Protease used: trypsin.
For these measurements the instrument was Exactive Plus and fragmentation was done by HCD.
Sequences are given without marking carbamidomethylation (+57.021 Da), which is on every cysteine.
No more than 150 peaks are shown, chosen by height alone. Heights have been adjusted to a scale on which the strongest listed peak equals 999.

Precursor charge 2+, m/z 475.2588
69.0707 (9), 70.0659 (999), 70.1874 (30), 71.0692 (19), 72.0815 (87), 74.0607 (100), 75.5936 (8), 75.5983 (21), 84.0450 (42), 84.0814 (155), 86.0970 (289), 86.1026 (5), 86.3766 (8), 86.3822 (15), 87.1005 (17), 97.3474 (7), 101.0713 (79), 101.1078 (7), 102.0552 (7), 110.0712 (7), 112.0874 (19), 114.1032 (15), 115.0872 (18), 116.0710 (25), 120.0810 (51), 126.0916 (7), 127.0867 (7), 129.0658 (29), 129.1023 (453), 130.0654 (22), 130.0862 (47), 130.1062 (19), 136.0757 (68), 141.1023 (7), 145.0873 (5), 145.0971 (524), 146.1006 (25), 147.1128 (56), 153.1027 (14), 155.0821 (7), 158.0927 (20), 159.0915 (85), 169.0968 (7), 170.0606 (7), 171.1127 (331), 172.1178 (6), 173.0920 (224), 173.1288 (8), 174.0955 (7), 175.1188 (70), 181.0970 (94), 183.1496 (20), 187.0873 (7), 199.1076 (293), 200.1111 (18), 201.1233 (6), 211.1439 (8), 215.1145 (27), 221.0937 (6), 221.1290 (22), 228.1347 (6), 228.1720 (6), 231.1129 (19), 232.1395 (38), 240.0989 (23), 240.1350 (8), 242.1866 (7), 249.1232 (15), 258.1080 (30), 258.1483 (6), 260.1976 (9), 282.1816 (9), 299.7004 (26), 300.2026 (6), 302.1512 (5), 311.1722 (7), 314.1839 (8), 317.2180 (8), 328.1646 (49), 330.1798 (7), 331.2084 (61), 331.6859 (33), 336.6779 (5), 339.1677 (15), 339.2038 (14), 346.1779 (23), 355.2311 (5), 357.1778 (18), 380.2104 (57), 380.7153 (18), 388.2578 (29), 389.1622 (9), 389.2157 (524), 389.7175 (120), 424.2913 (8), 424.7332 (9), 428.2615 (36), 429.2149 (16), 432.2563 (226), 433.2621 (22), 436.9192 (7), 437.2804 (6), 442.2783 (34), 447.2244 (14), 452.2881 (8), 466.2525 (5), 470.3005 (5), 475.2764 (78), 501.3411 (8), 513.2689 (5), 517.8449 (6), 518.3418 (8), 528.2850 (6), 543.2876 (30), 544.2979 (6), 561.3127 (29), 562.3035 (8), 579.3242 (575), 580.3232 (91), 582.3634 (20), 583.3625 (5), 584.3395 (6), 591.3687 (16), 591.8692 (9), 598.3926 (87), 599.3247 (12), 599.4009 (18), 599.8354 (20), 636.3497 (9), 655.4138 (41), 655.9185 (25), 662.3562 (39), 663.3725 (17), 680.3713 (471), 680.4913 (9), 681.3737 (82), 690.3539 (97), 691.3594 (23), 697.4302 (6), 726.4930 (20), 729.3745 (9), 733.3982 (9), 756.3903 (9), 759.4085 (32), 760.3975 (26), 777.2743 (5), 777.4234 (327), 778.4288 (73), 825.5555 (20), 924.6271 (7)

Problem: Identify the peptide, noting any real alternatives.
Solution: TAPTFTVGR - 0.99

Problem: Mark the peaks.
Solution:
mz,ion
70.0659,immonium P
71.0692,immonium P iso1
72.0815,immonium V
74.0607,a1
112.0874,immonium R-NH3
120.0810,immonium F
141.1023,int. AP-CO
145.0971,a2
146.1006,a2 iso1
155.0821,b2-H2O
158.0927,y1-NH3
169.0968,int. AP
171.1127,int. PT-CO
172.1178,int. PT-CO iso1
173.0920,b2
173.1288,int. TV-CO
174.0955,b2 iso1
175.1188,y1
181.0970,int. PT-H2O
199.1076,int. PT
200.1111,int. PT iso1
201.1233,int. TV
215.1145,y2-NH3
221.1290,int. TF-CO
231.1129,int. TF-H2O
232.1395,y2
249.1232,int. TF
314.1839,y3-NH3
328.1646,int. PTF-H2O
331.2084,y3
331.6859,y6-H2O^2+
346.1779,int. PTF
380.2104,y7-H2O^2+
380.7153,y7-H2O^2+ iso1
389.2157,y7^2+
389.7175,y7^2+ iso1
424.7332,y8^2+
432.2563,y4
433.2621,y4 iso1
447.2244,int. PTFT
466.2525,precursor-H2O^2+
561.3127,y5-H2O
562.3035,y5-NH3
579.3242,y5
580.3232,y5 iso1
662.3562,y6-H2O
680.3713,y6
681.3737,y6 iso1
759.4085,y7-H2O
760.3975,y7-NH3
777.4234,y7
778.4288,y7 iso1

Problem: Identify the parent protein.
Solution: High molecular weight rubredoxin (hrb, Q9FDN6), residues 161 to 169.